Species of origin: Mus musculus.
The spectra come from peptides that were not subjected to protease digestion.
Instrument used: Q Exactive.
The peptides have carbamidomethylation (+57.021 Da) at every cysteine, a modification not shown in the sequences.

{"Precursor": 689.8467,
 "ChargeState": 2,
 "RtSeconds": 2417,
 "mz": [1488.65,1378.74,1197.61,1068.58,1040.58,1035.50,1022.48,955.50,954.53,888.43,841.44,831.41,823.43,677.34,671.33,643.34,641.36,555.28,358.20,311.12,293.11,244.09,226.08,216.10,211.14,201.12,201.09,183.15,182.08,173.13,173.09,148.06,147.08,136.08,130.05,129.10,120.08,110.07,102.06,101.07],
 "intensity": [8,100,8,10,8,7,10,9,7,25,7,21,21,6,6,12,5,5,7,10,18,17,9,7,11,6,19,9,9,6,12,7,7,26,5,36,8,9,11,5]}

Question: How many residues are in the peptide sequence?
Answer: Its length is 12 residues.

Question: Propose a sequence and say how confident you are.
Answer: {"AELKSNPTLNEY": "near certain"}

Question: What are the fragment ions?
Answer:
- Y immonium, 136.08
- b8-H2O, 823.43
- b2, 201.09
- y2-H2O, 293.11
- a2, 173.09
- b6, 643.34
- E immonium, 102.06
- y2, 311.12
- b10, 1068.58
- y1, 182.08
- b11, 1197.61
- b8, 841.44
- b9, 954.53
- int. PTLNE, 555.28